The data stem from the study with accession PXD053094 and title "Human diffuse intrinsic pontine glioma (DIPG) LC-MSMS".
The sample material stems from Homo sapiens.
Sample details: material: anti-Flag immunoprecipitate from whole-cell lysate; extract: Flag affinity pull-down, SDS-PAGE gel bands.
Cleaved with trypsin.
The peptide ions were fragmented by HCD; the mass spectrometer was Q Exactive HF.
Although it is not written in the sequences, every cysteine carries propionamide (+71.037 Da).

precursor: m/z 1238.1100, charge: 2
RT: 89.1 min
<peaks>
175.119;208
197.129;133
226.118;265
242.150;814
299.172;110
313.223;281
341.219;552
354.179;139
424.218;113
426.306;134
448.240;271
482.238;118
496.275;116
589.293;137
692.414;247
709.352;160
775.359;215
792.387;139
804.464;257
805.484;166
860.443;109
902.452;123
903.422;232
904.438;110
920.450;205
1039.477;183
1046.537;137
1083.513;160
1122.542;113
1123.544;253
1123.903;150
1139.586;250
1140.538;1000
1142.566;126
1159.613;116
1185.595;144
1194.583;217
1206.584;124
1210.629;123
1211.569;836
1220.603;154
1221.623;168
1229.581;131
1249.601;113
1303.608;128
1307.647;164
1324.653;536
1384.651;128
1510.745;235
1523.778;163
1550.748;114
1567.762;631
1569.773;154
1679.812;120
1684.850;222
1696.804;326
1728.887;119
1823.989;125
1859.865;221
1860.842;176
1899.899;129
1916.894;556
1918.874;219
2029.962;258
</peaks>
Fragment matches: none
Interpretation: no confident match
Neutral mass: 2474.205 Da